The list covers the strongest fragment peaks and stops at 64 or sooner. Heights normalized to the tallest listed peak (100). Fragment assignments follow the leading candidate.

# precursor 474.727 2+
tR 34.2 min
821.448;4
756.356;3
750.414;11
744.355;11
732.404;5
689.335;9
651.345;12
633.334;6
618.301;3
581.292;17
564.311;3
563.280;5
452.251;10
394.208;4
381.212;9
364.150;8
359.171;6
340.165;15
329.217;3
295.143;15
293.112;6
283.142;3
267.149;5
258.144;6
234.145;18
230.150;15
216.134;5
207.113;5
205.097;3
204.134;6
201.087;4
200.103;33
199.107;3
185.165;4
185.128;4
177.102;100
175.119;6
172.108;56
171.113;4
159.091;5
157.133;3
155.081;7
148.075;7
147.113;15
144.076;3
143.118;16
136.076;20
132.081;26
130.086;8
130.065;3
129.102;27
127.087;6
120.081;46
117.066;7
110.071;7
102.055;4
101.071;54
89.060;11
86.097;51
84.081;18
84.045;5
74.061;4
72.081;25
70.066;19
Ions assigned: imm. E-H2O (84.045); imm. K-NH3 (84.081); imm. E (102.055); imm. F (120.081); y1-H2O (129.102); y1-NH3 (130.086); imm. Y (136.076); y1 (147.113); a1 (177.102); b1 (205.097); y2-H2O (216.134); y2 (234.145); a2 (340.165); int. YEA (364.150); y3 (381.212); y4 (452.251); y5-H2O (563.280); y5 (581.292); y6 (744.355)
Likeliest peptide: [Carbamidomethyl]-FYEAFSK
Chance of being right: 0.75
Precursor neutral mass: 947.439 Da

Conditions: Conditions of this sample: material: liver. The proteins had been digested by trypsin. The data were collected using HCD fragmentation.